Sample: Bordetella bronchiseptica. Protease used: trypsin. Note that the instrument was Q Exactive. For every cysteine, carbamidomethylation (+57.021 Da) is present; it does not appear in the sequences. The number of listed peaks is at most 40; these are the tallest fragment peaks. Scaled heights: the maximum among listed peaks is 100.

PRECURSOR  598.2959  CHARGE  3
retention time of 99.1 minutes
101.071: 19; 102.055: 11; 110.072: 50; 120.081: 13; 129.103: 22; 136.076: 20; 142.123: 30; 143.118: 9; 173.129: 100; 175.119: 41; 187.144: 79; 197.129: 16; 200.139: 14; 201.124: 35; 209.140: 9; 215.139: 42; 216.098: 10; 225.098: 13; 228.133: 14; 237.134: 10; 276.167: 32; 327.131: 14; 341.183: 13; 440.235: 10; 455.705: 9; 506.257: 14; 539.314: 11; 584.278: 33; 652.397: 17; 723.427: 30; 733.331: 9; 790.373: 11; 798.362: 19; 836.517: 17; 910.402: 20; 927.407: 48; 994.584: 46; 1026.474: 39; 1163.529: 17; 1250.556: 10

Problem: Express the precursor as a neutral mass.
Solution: The calculation (m/z − 1.00728) × 3 returns 1791.866 Da.

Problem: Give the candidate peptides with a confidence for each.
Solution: {"ITINTSHVEYETETR": "99%"}

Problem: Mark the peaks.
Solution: 102.055 -> E immonium | 110.072 -> H immonium | 136.076 -> Y immonium | 175.119 -> y1 | 187.144 -> a2 | 197.129 -> b2-H2O | 200.139 -> int(IN-CO) | 209.140 -> int(HV-CO) | 215.139 -> b2 | 216.098 -> int(NT) | 225.098 -> int(SH) | 228.133 -> int(IN) | 237.134 -> int(HV) | 276.167 -> y2 | 506.257 -> y4 | 733.331 -> y12++ | 798.362 -> y6 | 927.407 -> y7 | 1026.474 -> y8 | 1163.529 -> y9 | 1250.556 -> y10

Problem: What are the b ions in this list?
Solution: b2.

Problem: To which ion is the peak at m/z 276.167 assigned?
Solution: Ion y2 is the peak at m/z 276.167: the last 2 residues (TR), charge 1+.